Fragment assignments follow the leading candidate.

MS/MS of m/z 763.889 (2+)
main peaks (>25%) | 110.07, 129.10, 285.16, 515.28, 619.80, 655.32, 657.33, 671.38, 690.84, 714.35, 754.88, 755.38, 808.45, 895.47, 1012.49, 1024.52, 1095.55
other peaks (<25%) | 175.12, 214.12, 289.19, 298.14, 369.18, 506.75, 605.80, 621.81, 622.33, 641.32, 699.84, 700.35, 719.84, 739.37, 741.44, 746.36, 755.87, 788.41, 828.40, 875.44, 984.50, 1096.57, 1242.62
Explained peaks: 671.38 = y6; 755.38 = parent-17^2; 754.88 = parent-18^2; 1095.55 = y10; 895.47 = y8; 285.16 = b3; 1024.52 = y9; 808.45 = y7; 657.33 = y12^2; 110.07 = imm H; 714.35 = y13^2; 175.12 = y1; 214.12 = b2; 298.14 = PEA internal; 621.81 = y11^2; 1242.62 = y11; 369.18 = PEAA internal
Possible sequences:
#1 VNAFAESHPEAAKR, confident, 99%
Modified residues: none
Molecular formula: C66H103N21O21
Cleavages seen: 9 of 13
From protein: LL-diaminopimelate aminotransferase (Amuc_1185, B2URC5)
Residues: 142-155

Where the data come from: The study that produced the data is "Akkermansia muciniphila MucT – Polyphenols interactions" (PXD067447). The sample derives from Akkermansia muciniphila ATCC BAA-835. Conditions of this sample: strain: MucT (ATCC BAA-835); material: cells; medium: basal medium; treatment: vehicle control; time: 21 h. Protease used: trypsin. These are HCD spectra acquired on Orbitrap Exploris 480.